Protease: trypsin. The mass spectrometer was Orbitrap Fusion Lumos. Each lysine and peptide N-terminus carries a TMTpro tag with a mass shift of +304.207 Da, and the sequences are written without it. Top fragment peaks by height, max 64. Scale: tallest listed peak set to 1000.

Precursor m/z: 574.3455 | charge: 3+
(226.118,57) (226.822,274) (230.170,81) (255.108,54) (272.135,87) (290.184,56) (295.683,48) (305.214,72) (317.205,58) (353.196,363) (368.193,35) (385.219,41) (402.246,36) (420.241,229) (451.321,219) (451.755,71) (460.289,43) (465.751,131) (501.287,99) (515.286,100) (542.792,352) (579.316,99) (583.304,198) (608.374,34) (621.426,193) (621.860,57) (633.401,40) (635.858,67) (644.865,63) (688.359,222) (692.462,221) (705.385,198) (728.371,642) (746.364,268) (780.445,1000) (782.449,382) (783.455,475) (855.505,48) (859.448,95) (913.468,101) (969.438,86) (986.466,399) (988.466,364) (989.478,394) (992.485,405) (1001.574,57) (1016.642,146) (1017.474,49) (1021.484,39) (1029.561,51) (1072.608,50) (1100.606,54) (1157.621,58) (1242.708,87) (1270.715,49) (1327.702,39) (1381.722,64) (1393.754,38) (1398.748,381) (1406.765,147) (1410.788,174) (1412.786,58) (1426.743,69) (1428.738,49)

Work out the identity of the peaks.
295.683 (b2^2), 305.214 (tag ion), 353.196 (b3^2), 451.321 (y1), 465.751 (b5^2), 515.286 (b6^2), 579.316 (b8^2), 621.426 (y3), 635.858 (b9^2), 688.359 (b3-NH3), 692.462 (y4), 705.385 (b3), 913.468 (b5-NH3), 1001.574 (a6), 1016.642 (y7), 1029.561 (b6), 1072.608 (a7), 1100.606 (b7), 1157.621 (b8), 1242.708 (a9), 1270.715 (b9)

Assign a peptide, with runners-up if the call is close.
1. ERDPQVAGLK: 98%

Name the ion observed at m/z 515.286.
m/z 515.286 represents b6^2, namely the first 6 residues (ERDPQV), charge 2+.